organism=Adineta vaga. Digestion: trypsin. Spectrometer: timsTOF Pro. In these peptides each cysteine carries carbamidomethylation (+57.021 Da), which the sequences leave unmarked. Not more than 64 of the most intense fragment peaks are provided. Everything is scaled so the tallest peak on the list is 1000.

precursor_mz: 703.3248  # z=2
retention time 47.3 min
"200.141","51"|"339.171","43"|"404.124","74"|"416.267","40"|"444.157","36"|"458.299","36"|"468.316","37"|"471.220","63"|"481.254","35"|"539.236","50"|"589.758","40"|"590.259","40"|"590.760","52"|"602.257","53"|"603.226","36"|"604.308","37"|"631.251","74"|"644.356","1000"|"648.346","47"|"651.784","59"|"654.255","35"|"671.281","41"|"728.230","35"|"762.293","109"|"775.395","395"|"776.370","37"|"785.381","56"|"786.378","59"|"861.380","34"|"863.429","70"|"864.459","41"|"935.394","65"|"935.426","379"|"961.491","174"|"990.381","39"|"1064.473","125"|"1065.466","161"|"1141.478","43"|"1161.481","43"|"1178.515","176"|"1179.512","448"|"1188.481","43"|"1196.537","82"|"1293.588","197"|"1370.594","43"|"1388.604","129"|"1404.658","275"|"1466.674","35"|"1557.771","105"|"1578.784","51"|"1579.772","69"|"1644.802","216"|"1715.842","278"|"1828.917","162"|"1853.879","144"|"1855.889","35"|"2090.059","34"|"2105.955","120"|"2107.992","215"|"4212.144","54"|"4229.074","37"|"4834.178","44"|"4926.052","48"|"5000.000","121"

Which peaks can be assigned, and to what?
m/z 200.141: a(2)
m/z 404.124: int NEC
m/z 416.267: y(4)
m/z 471.220: b(4)
m/z 589.758: y(10)++
m/z 590.259: y(10)++ isotope
m/z 590.760: y(10)++ 2nd isotope
m/z 631.251: b(5)
m/z 644.356: y(6)
m/z 762.293: b(6)
m/z 775.395: y(7)
m/z 935.426: y(8)
m/z 990.381: b(8)
m/z 1064.473: y(9)
m/z 1161.481: y(10)-NH3
m/z 1178.515: y(10)

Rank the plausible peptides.
NINECMPMIGAR
Match confidence: 99%
Runners-up: -

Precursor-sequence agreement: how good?
By calculation the m/z is 703.3229, which means an error of +2.7 ppm.

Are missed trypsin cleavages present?
No site was missed.

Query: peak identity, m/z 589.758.
m/z 589.758, ion y(10)++, the last 10 residues (NECMPMIGAR), charge 2+.

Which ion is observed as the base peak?
mz=644.356; ion=y(6); description=the last 6 residues (PMIGAR), charge 1+